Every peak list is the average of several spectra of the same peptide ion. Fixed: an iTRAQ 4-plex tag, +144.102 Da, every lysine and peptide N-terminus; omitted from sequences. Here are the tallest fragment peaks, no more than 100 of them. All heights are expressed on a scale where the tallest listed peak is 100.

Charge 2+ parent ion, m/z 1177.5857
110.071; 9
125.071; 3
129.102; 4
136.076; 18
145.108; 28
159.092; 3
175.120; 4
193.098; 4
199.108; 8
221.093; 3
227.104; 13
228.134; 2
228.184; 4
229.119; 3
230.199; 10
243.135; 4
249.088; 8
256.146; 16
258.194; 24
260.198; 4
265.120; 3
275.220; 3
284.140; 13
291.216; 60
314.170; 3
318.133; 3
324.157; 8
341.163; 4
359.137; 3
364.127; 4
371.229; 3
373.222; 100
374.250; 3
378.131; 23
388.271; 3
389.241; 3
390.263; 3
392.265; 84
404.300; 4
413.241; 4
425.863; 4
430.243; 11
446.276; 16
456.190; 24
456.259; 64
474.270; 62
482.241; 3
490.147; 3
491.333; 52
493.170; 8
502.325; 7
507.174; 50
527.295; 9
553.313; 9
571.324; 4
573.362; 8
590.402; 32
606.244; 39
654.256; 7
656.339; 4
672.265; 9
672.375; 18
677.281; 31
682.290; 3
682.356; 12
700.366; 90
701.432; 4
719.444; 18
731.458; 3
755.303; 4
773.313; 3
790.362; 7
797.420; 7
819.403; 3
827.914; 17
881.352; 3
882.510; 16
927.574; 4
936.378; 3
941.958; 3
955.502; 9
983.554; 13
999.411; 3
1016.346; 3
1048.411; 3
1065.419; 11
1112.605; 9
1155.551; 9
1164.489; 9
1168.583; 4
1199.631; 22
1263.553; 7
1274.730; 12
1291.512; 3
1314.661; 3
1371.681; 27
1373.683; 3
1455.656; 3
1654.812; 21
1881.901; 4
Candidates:
1. LDTPEPWGDSETYEVVTK (confidence 99%)
Matched intensity: 72%; Bonds covered: 17 of 17; Residues whose order the peaks leave open: none
Fragment annotation: Imm-Y (136.076); intact tag (145.108); Imm-W (159.092); internal-TP (199.108); internal-PE (227.104); internal-EV (229.119); a1 (230.199); internal-PW-CO (256.146); b1 (258.194); internal-TY (265.120); internal-PW (284.140); y1 (291.216); internal-SET (318.133); internal-PEP (324.157); internal-PWG (341.163); internal-WGD (359.137); b2 (373.222); y2-H2O (374.250); y2 (392.265); a3 (446.276); internal-PWGD (456.190); b3-H2O (456.259); b3 (474.270); y3 (491.333); b4-H2O (553.313); b4 (571.324); y4 (590.402); internal-PWGDSE (672.265); a5 (672.375); internal-PEPWGD (682.290); b5-H2O (682.356); b5 (700.366); y5-H2O (701.432); y5 (719.444); b6 (797.420); y13-NH3++ (819.403); y13++ (827.914); y6 (882.510); y7 (983.554); y8 (1112.605); b9 (1155.551); precursor-H2O++ (1168.583); y9 (1199.631); y10 (1314.661); y11 (1371.681); y13 (1654.812)

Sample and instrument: The sample originates from Plasmodium falciparum. Fragmentation mode: HCD.